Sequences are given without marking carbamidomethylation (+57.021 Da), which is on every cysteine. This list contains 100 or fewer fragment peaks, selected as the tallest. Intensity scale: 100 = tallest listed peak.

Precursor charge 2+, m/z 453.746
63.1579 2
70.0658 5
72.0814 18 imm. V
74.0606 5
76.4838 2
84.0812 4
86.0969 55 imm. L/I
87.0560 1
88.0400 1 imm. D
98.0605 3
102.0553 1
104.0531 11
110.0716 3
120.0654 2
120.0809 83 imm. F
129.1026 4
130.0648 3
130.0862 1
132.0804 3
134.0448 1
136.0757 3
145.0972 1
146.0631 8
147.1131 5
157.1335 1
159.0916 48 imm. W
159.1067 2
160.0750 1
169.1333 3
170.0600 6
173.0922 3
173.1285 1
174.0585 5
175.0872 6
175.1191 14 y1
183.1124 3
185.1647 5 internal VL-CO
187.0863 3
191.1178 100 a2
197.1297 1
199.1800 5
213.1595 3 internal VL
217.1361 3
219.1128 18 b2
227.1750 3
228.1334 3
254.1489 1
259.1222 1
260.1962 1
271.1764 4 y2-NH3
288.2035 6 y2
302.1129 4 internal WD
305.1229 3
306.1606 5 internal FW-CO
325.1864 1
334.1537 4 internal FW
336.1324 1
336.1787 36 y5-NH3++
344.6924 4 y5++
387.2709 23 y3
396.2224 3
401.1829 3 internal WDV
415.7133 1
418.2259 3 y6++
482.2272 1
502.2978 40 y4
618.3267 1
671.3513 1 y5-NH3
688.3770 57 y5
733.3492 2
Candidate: AFWDVLR
ID confidence: secure
Other possibilities: none found
Modifications: none
Elemental formula: C44H63N11O10
Share of listed intensity explained: 80%
Source protein: T-complex protein 11-like protein 1 (PSYICH_LOCUS10984, A0A9P0CZ73)
Location: 113-119
Precursor neutral mass: 905.477 Da
Order not fixed by the main ion series: none

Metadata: The sample originates from Psylliodes chrysocephalus. Sample details: material: whole body, adult females (pool of 4). The sample was digested using trypsin. Instrument: Q Exactive; fragmentation: HCD.